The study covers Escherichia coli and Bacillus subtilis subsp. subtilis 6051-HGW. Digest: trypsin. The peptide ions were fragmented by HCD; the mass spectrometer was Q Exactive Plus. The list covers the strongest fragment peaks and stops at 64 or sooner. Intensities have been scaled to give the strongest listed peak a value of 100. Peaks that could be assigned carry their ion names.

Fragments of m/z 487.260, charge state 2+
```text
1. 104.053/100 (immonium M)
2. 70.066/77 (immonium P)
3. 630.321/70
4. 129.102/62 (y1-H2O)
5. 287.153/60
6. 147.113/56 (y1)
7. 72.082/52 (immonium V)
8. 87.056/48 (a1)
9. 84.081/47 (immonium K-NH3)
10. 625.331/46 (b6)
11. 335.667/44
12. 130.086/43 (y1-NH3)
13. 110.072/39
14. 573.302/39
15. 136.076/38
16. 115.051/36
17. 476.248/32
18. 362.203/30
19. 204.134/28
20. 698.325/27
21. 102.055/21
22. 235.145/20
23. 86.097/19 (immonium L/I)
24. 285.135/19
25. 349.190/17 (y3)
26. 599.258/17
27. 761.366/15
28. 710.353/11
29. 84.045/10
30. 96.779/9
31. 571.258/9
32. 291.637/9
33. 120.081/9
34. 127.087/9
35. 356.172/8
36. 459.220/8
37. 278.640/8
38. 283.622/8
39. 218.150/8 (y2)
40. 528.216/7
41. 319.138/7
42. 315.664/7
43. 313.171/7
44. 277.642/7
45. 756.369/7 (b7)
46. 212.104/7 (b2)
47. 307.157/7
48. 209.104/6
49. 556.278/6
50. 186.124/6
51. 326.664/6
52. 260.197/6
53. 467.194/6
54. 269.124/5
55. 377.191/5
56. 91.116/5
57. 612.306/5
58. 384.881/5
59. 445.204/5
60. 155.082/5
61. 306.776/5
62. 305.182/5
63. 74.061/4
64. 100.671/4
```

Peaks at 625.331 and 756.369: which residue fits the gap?
Gap 131.038: methionine (M), residue mass 131.040.

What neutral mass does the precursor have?
M = (m/z − 1.00728) × 2 = 972.505 Da.

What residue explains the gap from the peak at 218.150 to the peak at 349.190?
Taking the difference yields 131.040, in agreement with methionine (M), residue mass 131.040.

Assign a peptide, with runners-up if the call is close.
NPNIVSMAK
Certainty: 0.95
Probably co-isolated: GGEFHAVMGPNGTGK (3+), giving 115.05 [b2]; 204.13 [y2]; 305.18 [y3]; 362.20 [y4]; 476.25 [y5]; 528.22 [b5]; 573.30 [y6]; 599.26 [b6]; 630.32 [y7]; 698.33 [b7]; 761.37 [y8]